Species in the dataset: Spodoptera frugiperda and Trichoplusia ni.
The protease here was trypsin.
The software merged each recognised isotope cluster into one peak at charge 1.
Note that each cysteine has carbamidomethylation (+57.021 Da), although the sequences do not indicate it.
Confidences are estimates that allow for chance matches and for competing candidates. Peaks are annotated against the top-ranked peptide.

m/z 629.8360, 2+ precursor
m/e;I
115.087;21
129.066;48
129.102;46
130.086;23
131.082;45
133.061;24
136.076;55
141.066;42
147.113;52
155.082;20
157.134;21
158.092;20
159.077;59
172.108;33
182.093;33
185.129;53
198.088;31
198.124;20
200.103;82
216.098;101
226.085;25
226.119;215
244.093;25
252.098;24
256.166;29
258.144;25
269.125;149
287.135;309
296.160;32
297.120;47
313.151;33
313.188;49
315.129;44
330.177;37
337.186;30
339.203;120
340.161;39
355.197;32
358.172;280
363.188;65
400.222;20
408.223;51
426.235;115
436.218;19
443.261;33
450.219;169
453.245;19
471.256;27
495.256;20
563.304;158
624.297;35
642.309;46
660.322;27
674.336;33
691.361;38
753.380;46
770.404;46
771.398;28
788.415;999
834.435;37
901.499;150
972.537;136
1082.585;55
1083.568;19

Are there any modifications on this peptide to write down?
No, none.

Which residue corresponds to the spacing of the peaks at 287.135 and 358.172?
The separation is 71.037, consistent with alanine (A) at residue mass 71.037.

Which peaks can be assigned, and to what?
129.102 → y1-18
130.086 → y1-17
131.082 → a2
141.066 → b2-18
147.113 → y1
157.134 → internal AL-28
159.077 → b2
172.108 → internal QA-28
185.129 → internal AL
198.088 → internal SQ-18
198.124 → internal PQ-28
200.103 → internal QA
216.098 → internal SQ
226.119 → internal PQ
258.144 → y2-18
269.125 → b3-18
287.135 → b3
313.188 → internal QAL
330.177 → a4
339.203 → internal LPQ
340.161 → b4-18
358.172 → b4
363.188 → y3
400.222 → internal SQAL
426.235 → internal PQLS
443.261 → a5
450.219 → y4
453.245 → b5-18
471.256 → b5
563.304 → y5
642.309 → internal PQLSSE
674.336 → y6-17
691.361 → y6
770.404 → y7-18
788.415 → y7
901.499 → y8
972.537 → y9
1082.585 → y10-18
1083.568 → y10-17

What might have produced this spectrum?
1. ASQALPQLSSEK, 99%

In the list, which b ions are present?
b2, b3, b4 and b5.

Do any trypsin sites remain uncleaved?
Missed cleavages: none.